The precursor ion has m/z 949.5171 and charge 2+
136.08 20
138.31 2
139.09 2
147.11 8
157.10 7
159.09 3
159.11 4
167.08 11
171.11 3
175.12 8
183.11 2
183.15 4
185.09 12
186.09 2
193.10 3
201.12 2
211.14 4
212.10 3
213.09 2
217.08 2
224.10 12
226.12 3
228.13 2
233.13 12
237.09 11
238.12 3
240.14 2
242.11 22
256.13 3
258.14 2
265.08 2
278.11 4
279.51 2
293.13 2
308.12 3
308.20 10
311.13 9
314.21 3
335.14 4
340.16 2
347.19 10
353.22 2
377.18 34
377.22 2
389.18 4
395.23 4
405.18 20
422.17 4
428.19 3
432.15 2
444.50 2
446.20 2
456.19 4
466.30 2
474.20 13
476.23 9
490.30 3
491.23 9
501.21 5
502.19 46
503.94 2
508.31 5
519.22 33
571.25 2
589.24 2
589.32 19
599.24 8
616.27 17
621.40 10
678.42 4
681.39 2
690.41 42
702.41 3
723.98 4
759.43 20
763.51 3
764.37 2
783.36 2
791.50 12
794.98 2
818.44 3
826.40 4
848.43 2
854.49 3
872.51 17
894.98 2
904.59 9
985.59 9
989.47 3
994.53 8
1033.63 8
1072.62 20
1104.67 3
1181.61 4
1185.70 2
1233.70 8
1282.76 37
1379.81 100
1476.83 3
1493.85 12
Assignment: PSGYNPPISILGILEAEK
Est. probability: 99%
Molecular formula: C87H140N20O27; Monoisotopic mass: 1897.0197 Da; Explained intensity: 75%; Backbone bonds with an ion: 15 of 17; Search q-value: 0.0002; Measured neutral mass: 1897.020 Da; Residues whose order the peaks leave open: P1-S2, A16-E17
Identified fragments: 147.11 -> y1, 347.19 -> y3, 476.23 -> y4, 589.32 -> y5, 702.41 -> y6, 759.43 -> y7, 872.51 -> y8, 985.59 -> y9, 1072.62 -> y10, 1185.70 -> y11, 1282.76 -> y12, 1379.81 -> y13, 690.41 -> y13(2+), 1493.85 -> y14, 185.09 -> b2, 242.11 -> b3, 405.18 -> b4, 519.22 -> b5, 616.27 -> b6, 826.40 -> b8, 258.14 -> y2-18, 854.49 -> y8-18, 1476.83 -> y14-17, 167.08 -> b2-18, 224.10 -> b3-18, 501.21 -> b5-18, 502.19 -> b5-17, 599.24 -> b6-17, 157.10 -> a2, 377.18 -> a4, 491.23 -> a5, 171.11 -> internal-LG, 183.11 -> internal-IS-18, 183.15 -> internal-PI-28, 201.12 -> internal-IS, 211.14 -> internal-PI, 212.10 -> internal-NP, 278.11 -> internal-YN, 308.12 -> internal-SGY, 308.20 -> internal-PPI, 314.21 -> internal-ISI, 335.14 -> internal-GYN, 395.23 -> internal-PPIS, 422.17 -> internal-SGYN, 508.31 -> internal-PPISI, 621.40 -> internal-PPISIL, 136.08 -> Y immonium

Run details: Source species: Mus musculus. Digest: trypsin. The spectra were recorded on Q Exactive Plus.